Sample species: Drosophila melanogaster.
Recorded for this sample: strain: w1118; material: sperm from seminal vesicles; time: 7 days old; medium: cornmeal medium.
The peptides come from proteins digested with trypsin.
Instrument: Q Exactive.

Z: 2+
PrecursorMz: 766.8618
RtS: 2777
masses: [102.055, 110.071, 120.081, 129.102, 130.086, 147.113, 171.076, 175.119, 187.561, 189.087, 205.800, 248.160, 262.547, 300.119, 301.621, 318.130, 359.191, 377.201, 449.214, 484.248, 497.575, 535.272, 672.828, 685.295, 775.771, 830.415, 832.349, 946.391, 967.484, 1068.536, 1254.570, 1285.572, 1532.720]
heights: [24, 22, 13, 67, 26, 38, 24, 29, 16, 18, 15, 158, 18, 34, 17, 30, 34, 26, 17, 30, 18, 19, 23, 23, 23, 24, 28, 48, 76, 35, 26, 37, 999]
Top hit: STEFTHENPLETK (very high, 99%)
Chemical formula: C66H101N17O25
Precursor mass error: -4.2 ppm
Cleavages seen: 9 of 12
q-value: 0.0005
Protein match: Sodium/potassium-transporting ATPase subunit alpha (JYalpha, Q9U458)
Position in protein: 217-229
Residues whose order the peaks leave open: S1-T2, H6-E7, P9-L10
What each peak is:
147.11	y1+
248.16	y2+
377.20	y3+
967.48	y8+
484.25	y8++
1068.54	y9+
672.83	y11++
189.09	b2+
318.13	b3+
832.35	b7+
946.39	b8+
1285.57	b11+
129.10	y1-H2O+
130.09	y1-NH3+
359.19	y3-H2O+
171.08	b2-H2O+
300.12	b3-H2O+
685.30	b6-H2O+
1532.72	p+
102.06	imm. E
110.07	imm. H
120.08	imm. F